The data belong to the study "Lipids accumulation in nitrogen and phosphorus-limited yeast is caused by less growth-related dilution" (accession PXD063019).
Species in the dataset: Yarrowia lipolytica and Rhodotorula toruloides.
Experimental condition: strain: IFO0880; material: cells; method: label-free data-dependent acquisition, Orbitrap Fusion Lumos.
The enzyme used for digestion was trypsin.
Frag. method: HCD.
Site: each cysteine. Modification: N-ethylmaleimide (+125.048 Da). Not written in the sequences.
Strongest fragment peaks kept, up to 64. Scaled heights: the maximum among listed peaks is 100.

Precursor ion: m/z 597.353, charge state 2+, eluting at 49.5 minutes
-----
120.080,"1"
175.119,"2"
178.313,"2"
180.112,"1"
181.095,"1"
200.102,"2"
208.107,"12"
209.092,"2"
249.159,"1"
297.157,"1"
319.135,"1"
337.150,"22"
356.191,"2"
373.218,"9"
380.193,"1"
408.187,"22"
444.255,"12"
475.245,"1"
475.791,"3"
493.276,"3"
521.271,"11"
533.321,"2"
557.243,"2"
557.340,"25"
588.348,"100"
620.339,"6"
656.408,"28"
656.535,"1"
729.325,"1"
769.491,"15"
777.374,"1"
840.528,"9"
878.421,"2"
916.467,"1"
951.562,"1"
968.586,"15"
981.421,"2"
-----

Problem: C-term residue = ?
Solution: Arginine, R.

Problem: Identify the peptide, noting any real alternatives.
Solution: QPQALVLAPTR
Estimated probability: 99%
Close rivals: none found

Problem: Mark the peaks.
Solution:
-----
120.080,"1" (unknown)
175.119,"2" (y1)
178.313,"2" (unknown)
180.112,"1" (unknown)
181.095,"1" (unknown)
200.102,"2" (internal-QA)
208.107,"12" (b2-H2O)
209.092,"2" (b2-NH3)
249.159,"1" (unknown)
297.157,"1" (internal-PQA)
319.135,"1" (unknown)
337.150,"22" (b3-NH3)
356.191,"2" (y3-NH3)
373.218,"9" (y3)
380.193,"1" (unknown)
408.187,"22" (b4-NH3)
444.255,"12" (y4)
475.245,"1" (unknown)
475.791,"3" (y9-H2O^2)
493.276,"3" (unknown)
521.271,"11" (b5-NH3)
533.321,"2" (y10^2)
557.243,"2" (unknown)
557.340,"25" (y5)
588.348,"100" (parent-H2O^2)
620.339,"6" (b6-NH3)
656.408,"28" (y6)
656.535,"1" (unknown)
729.325,"1" (unknown)
769.491,"15" (y7)
777.374,"1" (unknown)
840.528,"9" (y8)
878.421,"2" (unknown)
916.467,"1" (unknown)
951.562,"1" (y9-NH3)
968.586,"15" (y9)
981.421,"2" (unknown)
-----

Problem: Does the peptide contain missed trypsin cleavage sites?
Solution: Missed cleavages: none.

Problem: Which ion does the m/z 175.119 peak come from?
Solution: Peak m/z 175.119 -> y1: the last residue (R), charge 1+.